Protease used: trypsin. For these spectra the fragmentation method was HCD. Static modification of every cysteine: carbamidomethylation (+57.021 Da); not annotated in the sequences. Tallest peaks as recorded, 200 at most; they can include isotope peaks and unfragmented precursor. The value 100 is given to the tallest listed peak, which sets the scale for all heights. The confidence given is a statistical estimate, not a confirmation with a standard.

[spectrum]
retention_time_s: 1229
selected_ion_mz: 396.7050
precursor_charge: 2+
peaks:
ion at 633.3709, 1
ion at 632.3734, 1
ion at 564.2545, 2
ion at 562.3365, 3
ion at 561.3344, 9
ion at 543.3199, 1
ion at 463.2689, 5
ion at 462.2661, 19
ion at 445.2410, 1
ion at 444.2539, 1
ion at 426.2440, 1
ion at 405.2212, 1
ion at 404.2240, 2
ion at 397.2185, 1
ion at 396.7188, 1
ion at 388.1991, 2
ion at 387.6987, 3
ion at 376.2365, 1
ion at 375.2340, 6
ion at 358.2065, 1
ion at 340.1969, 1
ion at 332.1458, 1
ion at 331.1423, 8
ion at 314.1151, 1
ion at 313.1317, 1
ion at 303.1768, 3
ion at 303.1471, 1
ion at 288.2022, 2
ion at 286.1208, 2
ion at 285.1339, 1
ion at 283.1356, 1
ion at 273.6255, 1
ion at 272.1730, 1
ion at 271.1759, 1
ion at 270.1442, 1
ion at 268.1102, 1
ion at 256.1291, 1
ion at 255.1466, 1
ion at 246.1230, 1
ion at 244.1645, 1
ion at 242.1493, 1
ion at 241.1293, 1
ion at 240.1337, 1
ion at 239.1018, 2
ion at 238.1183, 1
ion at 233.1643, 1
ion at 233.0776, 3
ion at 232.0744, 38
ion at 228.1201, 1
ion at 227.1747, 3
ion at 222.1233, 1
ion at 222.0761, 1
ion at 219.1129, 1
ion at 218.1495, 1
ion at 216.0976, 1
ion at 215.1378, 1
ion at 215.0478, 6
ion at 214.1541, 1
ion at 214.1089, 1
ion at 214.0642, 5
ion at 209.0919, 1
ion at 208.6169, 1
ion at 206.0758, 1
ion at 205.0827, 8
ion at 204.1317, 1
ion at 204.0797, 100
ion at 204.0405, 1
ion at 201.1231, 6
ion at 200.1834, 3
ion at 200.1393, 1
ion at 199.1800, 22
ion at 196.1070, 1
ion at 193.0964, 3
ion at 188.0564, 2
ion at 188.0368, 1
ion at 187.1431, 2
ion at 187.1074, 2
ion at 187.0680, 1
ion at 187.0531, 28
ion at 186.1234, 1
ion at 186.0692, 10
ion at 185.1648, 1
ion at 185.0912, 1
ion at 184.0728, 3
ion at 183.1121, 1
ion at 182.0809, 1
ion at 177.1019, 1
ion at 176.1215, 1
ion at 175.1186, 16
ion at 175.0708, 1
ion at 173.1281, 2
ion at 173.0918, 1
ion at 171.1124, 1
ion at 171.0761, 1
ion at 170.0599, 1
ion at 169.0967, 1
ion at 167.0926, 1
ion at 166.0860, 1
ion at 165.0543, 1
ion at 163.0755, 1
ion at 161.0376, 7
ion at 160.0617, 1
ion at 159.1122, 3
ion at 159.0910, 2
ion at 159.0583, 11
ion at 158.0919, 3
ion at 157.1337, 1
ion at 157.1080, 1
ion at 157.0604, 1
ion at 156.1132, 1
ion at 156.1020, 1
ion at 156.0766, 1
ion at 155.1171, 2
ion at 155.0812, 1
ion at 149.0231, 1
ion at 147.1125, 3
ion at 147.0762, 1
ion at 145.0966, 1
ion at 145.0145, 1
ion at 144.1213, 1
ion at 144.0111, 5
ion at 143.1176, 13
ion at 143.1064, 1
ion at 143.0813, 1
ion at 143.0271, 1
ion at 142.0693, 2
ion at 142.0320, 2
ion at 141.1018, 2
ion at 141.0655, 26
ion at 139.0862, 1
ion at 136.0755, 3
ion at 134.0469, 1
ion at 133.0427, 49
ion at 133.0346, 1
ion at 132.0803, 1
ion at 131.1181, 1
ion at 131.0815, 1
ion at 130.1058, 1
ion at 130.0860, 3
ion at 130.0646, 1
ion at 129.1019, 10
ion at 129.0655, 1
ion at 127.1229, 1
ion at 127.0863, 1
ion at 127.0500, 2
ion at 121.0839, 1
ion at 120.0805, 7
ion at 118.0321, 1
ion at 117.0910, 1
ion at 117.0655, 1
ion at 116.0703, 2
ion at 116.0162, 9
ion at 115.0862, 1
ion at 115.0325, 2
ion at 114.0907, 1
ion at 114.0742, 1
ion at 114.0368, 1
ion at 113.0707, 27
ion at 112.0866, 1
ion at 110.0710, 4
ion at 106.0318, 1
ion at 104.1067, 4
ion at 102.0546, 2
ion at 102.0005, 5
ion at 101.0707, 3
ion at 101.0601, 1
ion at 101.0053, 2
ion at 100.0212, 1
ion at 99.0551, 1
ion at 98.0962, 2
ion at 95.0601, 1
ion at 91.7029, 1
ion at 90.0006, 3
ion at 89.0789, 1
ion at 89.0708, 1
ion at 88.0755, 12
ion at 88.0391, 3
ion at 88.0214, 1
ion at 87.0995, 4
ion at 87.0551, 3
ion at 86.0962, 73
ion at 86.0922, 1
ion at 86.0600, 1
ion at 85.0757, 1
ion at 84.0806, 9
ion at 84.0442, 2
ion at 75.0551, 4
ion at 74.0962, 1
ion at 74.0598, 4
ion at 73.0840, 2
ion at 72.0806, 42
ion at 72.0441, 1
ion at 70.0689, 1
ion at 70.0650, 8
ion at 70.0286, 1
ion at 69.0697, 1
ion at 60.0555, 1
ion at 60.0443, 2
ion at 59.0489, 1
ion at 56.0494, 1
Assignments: y1 175.1186; y2 288.2022; y3 375.2340; y4 462.2661; y5 561.3344; y6 632.3734; b2 232.0744; b3 331.1423; y1-H2O 157.1080; y1-NH3 158.0919; y2-NH3 271.1759; y3-NH3 358.2065; y4-H2O 444.2539; y4-NH3 445.2410; y5-H2O 543.3199; b2-H2O 214.0642; b3-H2O 313.1317; a1 133.0427; a2 204.0797; a3 303.1471; prec-H2O++ 387.6987; int(AV-CO) 143.1176; int(SS-CO) 147.0762; int(SS-H2O) 157.0604; int(VS-CO) 159.1122; int(VS-H2O) 169.0967; int(AV) 171.1124; int(SI-CO) 173.1281; int(SS) 175.0708; int(SI-H2O) 183.1121; int(VS) 187.1074; int(SI) 201.1231; imm S 60.0443; imm V 72.0806; imm L/I 86.0962; imm R-NH3 112.0866; imm V 13C 73.0840; imm L/I 13C 87.0995; a1 13C 134.0469; int(AV-CO) 13C 144.1213; y1 13C 176.1215; a2 13C 205.0827; b2 13C 233.0776; b3 13C 332.1458; y3 13C 376.2365; prec-H2O++ 13C 388.1991; y4 13C 463.2689; y5 13C 562.3365; y6 13C 633.3709
Match: CAVSSIR [high, 99%]
Modifications: only the fixed ones | Formula: C31H57N11O11S | Calculated monoisotopic mass: 791.3960 Da | Precursor mass error: -0.7 ppm | Bond coverage: 6 of 6 | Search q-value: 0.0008 | Termini: one end was not made by the enzyme | Residues whose order the peaks leave open: none